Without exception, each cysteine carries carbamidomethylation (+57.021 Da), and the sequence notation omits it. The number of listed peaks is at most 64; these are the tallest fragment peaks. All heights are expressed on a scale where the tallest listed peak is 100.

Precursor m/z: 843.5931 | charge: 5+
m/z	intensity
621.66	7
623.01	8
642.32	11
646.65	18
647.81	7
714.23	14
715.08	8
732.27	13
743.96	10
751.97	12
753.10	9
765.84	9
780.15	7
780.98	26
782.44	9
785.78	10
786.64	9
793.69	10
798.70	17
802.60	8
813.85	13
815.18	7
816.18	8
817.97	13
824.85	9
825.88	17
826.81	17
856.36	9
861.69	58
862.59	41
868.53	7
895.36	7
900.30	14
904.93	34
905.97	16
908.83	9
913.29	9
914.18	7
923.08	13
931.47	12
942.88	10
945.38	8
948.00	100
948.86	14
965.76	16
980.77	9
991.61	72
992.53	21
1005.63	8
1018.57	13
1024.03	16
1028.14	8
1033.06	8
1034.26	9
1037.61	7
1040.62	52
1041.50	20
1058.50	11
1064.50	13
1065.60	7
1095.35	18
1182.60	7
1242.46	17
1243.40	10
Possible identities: {"LNEIDFYEAFMEEPMTIPDKPNSEEEIVSFVEEHR": "90%"}
Mods: none | Calculated mass: 4212.9184 Da | Precursor error: +2.5 ppm | Order not shown by the fragments: L1-F6, E8-A9, P14-I17, P18-E25, E26-R35
Assigned peaks: y(10)++ 623.01, b(6)-H2O or y(18)+++ 714.23, b(6) 732.27, y(22)+++ 861.69, b(7) 895.36, y(23)+++ 904.93, y(24)+++ 948.00, y(25)+++ 991.61, b(17)++ 1037.61, y(26)+++ 1040.62, b(9) 1095.35, b(10) 1242.46

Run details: The proteins had been digested by trypsin. The method of fragmentation was CID. Low-resolution MS/MS; allow 0.5 m/z on fragment masses.